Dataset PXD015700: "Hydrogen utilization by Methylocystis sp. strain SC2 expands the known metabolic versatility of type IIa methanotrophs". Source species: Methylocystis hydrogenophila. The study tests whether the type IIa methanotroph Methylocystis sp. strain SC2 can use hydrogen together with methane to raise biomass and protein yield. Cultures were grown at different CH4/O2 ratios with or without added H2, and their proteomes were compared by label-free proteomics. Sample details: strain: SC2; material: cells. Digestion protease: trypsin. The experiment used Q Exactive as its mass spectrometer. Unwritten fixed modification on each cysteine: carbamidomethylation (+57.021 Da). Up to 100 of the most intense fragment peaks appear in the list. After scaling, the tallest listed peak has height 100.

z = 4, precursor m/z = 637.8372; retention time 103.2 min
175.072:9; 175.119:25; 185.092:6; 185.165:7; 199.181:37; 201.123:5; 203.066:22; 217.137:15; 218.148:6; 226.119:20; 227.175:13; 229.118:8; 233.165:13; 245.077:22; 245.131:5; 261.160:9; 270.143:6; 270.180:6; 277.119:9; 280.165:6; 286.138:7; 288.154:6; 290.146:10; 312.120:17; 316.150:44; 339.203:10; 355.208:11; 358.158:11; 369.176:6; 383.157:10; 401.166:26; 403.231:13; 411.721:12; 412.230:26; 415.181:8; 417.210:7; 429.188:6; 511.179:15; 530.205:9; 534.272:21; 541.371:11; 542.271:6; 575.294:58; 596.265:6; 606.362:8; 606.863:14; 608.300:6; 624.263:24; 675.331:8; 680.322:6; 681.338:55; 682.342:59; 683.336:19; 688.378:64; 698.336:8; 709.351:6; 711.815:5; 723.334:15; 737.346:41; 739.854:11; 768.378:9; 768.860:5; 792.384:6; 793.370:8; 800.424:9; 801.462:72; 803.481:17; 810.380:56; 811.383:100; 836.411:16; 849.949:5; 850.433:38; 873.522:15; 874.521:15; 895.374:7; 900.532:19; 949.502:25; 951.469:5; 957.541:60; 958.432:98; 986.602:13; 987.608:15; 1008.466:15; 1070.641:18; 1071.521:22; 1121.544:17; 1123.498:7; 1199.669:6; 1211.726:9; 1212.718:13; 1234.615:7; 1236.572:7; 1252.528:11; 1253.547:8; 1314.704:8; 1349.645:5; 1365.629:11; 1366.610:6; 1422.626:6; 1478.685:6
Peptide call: ILDEHEIVDGIDELGVLLYGHAK 0.99
PTMs: none | Molecular formula: C115H182N28O37 | Calculated mass: 2547.3221 Da | Intensity explained: 39% | Observed mass: 2547.320 Da
Assignments:
* 218.148 = y2
* 355.208 = y3
* 412.230 = y4
* 575.294 = y5
* 288.154 = y5²⁺
* 688.378 = y6
* 801.462 = y7
* 900.532 = y8
* 957.541 = y9
* 1070.641 = y10
* 1199.669 = y11
* 1314.704 = y12
* 800.424 = y15²⁺
* 849.949 = y16²⁺
* 227.175 = b2
* 608.300 = b5
* 737.346 = b6
* 369.176 = b6²⁺
* 850.433 = b7
* 949.502 = b8
* 1121.544 = b10
* 1234.615 = b11
* 1349.645 = b12
* 675.331 = b12²⁺
* 1478.685 = b13
* 739.854 = b13²⁺
* 201.123 = y2-NH3
* 199.181 = a2
* 709.351 = a6
* 270.180 = internal LGV
* 286.138 = internal DGI
* 358.158 = internal LDE
* 401.166 = internal DGID
* 415.181 = internal GIDE
* 429.188 = internal YGHA
* 511.179 = internal DEHE